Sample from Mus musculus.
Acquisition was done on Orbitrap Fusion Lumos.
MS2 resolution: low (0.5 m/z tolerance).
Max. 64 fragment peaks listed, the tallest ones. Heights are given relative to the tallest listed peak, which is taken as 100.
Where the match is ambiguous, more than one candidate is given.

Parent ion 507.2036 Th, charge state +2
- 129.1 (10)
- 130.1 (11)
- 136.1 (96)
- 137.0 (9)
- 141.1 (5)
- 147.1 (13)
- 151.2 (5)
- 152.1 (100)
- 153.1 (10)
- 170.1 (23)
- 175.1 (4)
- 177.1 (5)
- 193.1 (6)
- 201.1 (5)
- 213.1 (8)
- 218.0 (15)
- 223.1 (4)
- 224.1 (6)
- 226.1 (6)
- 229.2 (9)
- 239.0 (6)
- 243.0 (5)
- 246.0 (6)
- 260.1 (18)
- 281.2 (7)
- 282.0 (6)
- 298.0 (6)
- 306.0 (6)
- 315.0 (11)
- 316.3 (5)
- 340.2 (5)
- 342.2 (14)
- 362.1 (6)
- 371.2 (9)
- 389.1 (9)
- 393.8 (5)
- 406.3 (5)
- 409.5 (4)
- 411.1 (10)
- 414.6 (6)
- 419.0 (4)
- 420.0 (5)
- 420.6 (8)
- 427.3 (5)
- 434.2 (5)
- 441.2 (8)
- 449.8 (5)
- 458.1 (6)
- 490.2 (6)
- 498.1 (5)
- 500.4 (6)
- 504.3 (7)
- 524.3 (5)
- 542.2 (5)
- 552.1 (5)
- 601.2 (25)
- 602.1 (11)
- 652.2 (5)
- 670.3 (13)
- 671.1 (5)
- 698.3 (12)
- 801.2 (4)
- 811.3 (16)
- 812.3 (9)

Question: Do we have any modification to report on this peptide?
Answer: Yes. Present: phosphorylation on S3.

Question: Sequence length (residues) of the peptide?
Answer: A total of 8 residues.

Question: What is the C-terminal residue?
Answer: Lysine, symbol K.

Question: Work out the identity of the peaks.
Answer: 129.1 is y1-H2O, 147.1 is y1, 218.0 is a2, 229.2 is b2-NH3, 246.0 is b2, 260.1 is y2, 315.0 is b3-H3PO4, 371.2 is y3-H2O, 389.1 is y3, 504.3 is y4, 601.2 is y5, 602.1 is y5 13C, 670.3 is y6-H3PO4, 671.1 is y6-H3PO4 13C, 801.2 is y7-H3PO4

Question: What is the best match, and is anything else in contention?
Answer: NMS[Phospho]PDEIK [99%]

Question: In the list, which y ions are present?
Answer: y1, y2, y3, y4 and y5.

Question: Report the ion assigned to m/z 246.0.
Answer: m/z 246.0 is labelled b2, which refers to the first 2 residues (NM), charge 1+.